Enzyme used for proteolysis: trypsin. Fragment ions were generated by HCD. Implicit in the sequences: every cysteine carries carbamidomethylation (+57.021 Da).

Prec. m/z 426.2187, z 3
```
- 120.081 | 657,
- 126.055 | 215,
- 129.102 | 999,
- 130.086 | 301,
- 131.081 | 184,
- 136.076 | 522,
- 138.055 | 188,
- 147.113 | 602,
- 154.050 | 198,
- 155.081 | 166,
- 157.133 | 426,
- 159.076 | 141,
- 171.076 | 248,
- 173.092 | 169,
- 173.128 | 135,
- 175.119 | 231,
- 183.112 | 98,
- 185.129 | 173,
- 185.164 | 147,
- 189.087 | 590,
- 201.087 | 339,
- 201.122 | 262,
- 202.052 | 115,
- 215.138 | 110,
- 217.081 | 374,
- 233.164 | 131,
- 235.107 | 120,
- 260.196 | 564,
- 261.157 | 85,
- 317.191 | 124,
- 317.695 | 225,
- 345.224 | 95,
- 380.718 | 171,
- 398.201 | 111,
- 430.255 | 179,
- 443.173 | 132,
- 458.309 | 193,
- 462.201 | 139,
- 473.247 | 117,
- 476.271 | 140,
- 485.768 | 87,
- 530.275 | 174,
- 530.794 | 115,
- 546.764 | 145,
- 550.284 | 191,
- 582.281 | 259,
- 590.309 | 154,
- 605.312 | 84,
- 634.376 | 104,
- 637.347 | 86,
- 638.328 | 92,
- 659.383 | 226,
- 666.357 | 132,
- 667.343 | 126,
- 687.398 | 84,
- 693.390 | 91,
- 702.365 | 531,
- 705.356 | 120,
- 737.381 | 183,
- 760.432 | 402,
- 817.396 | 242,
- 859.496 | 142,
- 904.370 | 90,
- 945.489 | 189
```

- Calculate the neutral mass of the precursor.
  Using (m/z − 1.00728) × 3, the mass is 1275.634 Da.

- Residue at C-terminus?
  It is lysine (K).

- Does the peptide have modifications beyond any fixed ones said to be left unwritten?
  Yes, it has oxidation on M3.

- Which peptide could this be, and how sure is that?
  IAM[Oxidation]KDPETDLK, probability 99%

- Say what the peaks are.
  129.10 = y1-H2O; 130.09 = y1-NH3; 147.11 = y1; 157.13 = a2; 185.13 = b2; 260.20 = y2; 443.17 = int. DPET; 462.20 = int. AM[Oxidation]KD; 473.25 = y8²⁺; 476.27 = y4; 546.76 = y9²⁺; 550.28 = y10-CH4SO²⁺; 582.28 = y10²⁺; 605.31 = y5; 702.37 = y6; 737.38 = b7-CH4SO; 817.40 = y7; 945.49 = y8

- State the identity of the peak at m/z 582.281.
  m/z: 582.281 | Ion: y10²⁺ | Description: the last 10 residues (AMKDPETDLK), charge 2+

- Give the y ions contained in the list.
  y1, y2, y4, y5, y6, y7, y8, y9 and y10.